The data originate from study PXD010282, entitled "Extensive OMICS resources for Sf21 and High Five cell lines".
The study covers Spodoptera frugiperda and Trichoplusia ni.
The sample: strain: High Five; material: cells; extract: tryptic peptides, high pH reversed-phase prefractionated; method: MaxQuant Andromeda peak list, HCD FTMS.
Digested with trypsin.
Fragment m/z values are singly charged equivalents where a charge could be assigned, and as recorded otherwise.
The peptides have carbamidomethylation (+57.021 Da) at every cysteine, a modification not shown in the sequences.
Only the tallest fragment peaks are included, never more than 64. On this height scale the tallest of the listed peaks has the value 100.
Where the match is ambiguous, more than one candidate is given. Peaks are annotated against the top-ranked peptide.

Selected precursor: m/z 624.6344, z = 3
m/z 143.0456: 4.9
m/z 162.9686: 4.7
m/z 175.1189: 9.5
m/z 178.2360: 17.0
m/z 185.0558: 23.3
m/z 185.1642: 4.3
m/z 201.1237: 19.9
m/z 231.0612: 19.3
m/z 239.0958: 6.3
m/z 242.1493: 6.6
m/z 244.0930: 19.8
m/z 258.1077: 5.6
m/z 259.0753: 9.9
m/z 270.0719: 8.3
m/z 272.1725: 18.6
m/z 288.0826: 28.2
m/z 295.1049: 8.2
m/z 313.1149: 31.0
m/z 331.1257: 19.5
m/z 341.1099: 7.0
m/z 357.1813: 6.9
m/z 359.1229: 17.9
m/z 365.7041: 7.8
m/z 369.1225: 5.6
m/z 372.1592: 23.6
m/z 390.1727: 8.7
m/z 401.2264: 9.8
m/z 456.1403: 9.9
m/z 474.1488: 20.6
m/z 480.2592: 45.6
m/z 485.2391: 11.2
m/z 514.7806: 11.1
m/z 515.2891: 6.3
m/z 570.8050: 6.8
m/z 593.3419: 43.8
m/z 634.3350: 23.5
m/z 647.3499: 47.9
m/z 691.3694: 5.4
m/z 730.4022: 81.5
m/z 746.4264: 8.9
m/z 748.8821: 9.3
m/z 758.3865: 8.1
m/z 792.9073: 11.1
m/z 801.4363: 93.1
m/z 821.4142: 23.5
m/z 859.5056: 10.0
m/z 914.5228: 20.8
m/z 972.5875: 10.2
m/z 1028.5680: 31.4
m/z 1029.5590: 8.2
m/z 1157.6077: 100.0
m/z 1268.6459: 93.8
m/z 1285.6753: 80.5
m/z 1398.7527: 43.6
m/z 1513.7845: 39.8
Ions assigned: 175.1189: y1, 480.2592: y4, 593.3419: y5, 730.4022: y6, 365.7041: y6++, 801.4363: y7, 401.2264: y7++, 914.5228: y8, 1028.5680: y9, 514.7806: y9++, 1157.6077: y10, 1285.6753: y11, 1398.7527: y12, 1513.7845: y13, 792.9073: y14++, 821.4142: y15++, 231.0612: b2, 288.0826: b3, 359.1229: b4, 474.1488: b5, 1268.6459: y11-NH3, 634.3350: y11-H2O++, 691.3694: y12-NH3++, 748.8821: y13-NH3++, 270.0719: b3-H2O, 341.1099: b4-H2O, 456.1403: b5-H2O, 331.1257: a4, 242.1493: internal IQ, 244.0930: internal EN, 258.1077: internal QE, 485.2391: internal IQEN
Best match: DDGADIQENLAHITGFR, probability 0.99
Elemental formula: C79H122N24O29 | Monoisotopic mass: 1870.8810 Da | Intensity explained: 76% | Bond coverage: 13 of 16 | Protein match: Glutaredoxin-2, mitochondrial (LOC113492949, A0A7E5VE04) | Location: 66-82 | Taxon: Trichoplusia ni